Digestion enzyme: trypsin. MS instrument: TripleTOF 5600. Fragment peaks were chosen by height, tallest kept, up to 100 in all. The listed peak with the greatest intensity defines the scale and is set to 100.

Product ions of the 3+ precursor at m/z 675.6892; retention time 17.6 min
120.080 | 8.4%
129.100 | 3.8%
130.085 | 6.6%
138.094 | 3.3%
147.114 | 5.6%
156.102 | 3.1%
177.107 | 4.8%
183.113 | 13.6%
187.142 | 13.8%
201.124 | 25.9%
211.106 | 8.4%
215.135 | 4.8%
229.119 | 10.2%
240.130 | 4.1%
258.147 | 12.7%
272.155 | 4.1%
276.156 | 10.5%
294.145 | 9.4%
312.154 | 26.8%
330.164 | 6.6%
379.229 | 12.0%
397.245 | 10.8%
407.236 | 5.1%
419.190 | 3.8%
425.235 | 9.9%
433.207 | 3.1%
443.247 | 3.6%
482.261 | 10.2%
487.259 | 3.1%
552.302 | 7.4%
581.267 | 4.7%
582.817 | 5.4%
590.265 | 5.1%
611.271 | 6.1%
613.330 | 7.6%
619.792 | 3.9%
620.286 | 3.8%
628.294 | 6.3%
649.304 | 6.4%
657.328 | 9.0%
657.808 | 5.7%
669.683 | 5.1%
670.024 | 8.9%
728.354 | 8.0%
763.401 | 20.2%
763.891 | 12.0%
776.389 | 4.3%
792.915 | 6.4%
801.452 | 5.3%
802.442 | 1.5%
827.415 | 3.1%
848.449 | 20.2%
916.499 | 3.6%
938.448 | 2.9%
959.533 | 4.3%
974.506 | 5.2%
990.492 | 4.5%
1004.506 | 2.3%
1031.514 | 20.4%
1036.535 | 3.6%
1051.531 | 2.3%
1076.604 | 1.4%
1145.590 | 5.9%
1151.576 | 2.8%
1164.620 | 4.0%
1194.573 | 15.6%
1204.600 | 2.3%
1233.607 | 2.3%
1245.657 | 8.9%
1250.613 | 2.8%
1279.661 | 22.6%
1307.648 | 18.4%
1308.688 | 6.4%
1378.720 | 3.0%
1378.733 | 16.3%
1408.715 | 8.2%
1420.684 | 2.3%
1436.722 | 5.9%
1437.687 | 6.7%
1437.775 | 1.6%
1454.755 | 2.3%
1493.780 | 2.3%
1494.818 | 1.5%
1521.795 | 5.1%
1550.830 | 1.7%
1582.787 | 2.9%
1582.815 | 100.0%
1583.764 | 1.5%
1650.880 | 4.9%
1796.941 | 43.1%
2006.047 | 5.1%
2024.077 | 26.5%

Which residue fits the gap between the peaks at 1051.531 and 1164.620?
Delta = 113.089; match: leucine or isoleucine (L/I) (residue mass 113.084).

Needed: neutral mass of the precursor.
2024.046 Da, the result of (m/z minus 1.00728) times 3.

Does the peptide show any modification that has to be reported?
Yes, record deamidation on Q1.

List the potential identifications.
Q[+0.9840]VTLGFVDLLRDDYIEK
Confidence: 0.99

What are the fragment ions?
{"120.08": "imm F", "130.09": "y1-NH3", "147.11": "y1", "201.12": "a2", "211.11": "b2-H2O", "229.12": "b2", "258.15": "y2-H2O", "276.16": "y2", "312.15": "b3-H2O", "330.16": "b3", "419.19": "internal GFVD", "425.24": "b4-H2O", "443.25": "b4", "482.26": "b5-H2O", "552.30": "y4", "582.82": "y9²⁺", "669.68": "parent-H2O³⁺", "670.02": "parent-NH3³⁺", "763.40": "y12²⁺", "848.45": "y14²⁺", "938.45": "y7", "974.51": "b9", "1051.53": "y8", "1164.62": "y9", "1279.66": "y10", "1378.72": "y11", "1582.82": "y13", "1796.94": "y15"}

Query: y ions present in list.
y1, y2, y4, y7, y8, y9, y10, y11, y12, y13, y14 and y15.

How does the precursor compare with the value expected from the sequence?
Calculated m/z: 675.6895; error: -0.4 ppm.